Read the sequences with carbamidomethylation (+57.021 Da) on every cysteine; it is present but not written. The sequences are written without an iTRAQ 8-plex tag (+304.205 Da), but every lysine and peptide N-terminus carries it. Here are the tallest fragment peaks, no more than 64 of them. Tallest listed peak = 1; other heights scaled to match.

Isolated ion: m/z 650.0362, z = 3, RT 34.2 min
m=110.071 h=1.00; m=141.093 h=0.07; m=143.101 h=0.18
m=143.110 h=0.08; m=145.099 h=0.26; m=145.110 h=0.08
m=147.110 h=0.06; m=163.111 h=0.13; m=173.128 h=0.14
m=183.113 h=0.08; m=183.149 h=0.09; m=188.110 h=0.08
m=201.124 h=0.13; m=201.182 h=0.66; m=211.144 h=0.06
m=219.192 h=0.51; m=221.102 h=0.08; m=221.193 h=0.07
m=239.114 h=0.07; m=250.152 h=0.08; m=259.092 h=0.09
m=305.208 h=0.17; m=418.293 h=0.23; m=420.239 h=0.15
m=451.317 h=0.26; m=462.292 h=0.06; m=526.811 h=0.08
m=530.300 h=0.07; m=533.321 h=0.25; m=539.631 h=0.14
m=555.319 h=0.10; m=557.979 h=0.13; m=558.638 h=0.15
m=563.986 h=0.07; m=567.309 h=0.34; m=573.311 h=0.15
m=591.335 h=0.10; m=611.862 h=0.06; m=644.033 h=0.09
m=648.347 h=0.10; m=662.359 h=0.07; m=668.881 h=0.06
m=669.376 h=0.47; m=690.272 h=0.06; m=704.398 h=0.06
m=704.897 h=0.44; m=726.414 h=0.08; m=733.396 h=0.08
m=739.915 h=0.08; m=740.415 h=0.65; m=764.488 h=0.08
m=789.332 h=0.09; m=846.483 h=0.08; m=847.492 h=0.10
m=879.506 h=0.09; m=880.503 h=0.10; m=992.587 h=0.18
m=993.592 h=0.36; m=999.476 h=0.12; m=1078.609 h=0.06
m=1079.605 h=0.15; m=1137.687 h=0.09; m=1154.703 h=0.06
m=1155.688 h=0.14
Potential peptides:
* DKAEGIDAAHTVL | 98%
Elemental formula: C71[13C]14H142N22[15N]2O27 | Intensity explained: 30% | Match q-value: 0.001 | Source protein: CHK kinase-like domain-containing protein (C7M84_008743, A0A3R7MCG4) | Location: 173-185 | Measured neutral mass: 1947.087 Da | Order not fixed by the main ion series: K2-A3, H10-L13
Marked peaks:
m=110.071 h=1.00 H immonium; m=141.093 h=0.07 n/a; m=143.101 h=0.18 n/a
m=143.110 h=0.08 n/a; m=145.099 h=0.26 n/a; m=145.110 h=0.08 n/a
m=147.110 h=0.06 n/a; m=163.111 h=0.13 n/a; m=173.128 h=0.14 n/a
m=183.113 h=0.08 n/a; m=183.149 h=0.09 n/a; m=188.110 h=0.08 n/a
m=201.124 h=0.13 n/a; m=201.182 h=0.66 n/a; m=211.144 h=0.06 n/a
m=219.192 h=0.51 n/a; m=221.102 h=0.08 n/a; m=221.193 h=0.07 n/a
m=239.114 h=0.07 n/a; m=250.152 h=0.08 n/a; m=259.092 h=0.09 n/a
m=305.208 h=0.17 n/a; m=418.293 h=0.23 n/a; m=420.239 h=0.15 b(1)
m=451.317 h=0.26 n/a; m=462.292 h=0.06 b(3)^2+; m=526.811 h=0.08 b(4)^2+
m=530.300 h=0.07 n/a; m=533.321 h=0.25 n/a; m=539.631 h=0.14 n/a
m=555.319 h=0.10 b(5)^2+; m=557.979 h=0.13 n/a; m=558.638 h=0.15 n/a
m=563.986 h=0.07 n/a; m=567.309 h=0.34 n/a; m=573.311 h=0.15 n/a
m=591.335 h=0.10 n/a; m=611.862 h=0.06 b(6)^2+; m=644.033 h=0.09 prec-H2O^3+
m=648.347 h=0.10 n/a; m=662.359 h=0.07 n/a; m=668.881 h=0.06 n/a
m=669.376 h=0.47 b(7)^2+; m=690.272 h=0.06 n/a; m=704.398 h=0.06 n/a
m=704.897 h=0.44 b(8)^2+; m=726.414 h=0.08 n/a; m=733.396 h=0.08 n/a
m=739.915 h=0.08 n/a; m=740.415 h=0.65 b(9)^2+; m=764.488 h=0.08 n/a
m=789.332 h=0.09 n/a; m=846.483 h=0.08 n/a; m=847.492 h=0.10 n/a
m=879.506 h=0.09 n/a; m=880.503 h=0.10 n/a; m=992.587 h=0.18 n/a
m=993.592 h=0.36 n/a; m=999.476 h=0.12 n/a; m=1078.609 h=0.06 n/a
m=1079.605 h=0.15 n/a; m=1137.687 h=0.09 n/a; m=1154.703 h=0.06 n/a
m=1155.688 h=0.14 n/a

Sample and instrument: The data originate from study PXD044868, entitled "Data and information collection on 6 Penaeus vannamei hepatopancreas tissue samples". Sample: Penaeus vannamei. Protein digestion was performed with trypsin. The experiment used Q Exactive HF as its mass spectrometer.